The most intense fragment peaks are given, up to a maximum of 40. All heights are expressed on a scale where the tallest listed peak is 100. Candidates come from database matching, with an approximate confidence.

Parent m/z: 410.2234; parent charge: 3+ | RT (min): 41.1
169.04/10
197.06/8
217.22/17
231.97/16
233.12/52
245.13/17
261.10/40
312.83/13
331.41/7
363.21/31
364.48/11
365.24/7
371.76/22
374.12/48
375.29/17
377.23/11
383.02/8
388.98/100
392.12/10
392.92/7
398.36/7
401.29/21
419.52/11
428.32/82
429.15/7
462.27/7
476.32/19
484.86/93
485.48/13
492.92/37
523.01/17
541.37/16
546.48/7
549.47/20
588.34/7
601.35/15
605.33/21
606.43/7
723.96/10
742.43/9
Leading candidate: M(ox)LIIHEIMGR (firm)
Modifications: oxidation on M1; Calculated mass: 1227.6468 Da; Precursor mass error: +1.3 ppm; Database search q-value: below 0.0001; Protein: Pyrophosphate--fructose 6-phosphate 1-phosphotransferase (pfp, U1FG64); Stretches of unproven order: M8-R10
Explained peaks: 484.86 is y8²⁺, 428.32 is y7²⁺, 233.12 is a2, 374.12 is b3, 261.10 is b2, 363.21 is y3, 371.76 is y6²⁺, 605.33 is y5, 476.32 is y4, 375.29 is b3+i, 541.37 is y9²⁺, 312.83 is b5²⁺, 377.23 is b6²⁺, 742.43 is y6, 588.34 is y5-NH3

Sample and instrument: Biological source: Cutibacterium granulosum DSM 20700. Enzymatic digestion was performed using trypsin. Instrument and fragmentation method: Orbitrap Fusion Lumos, CID. Low-resolution MS/MS; allow 0.5 m/z on fragment masses.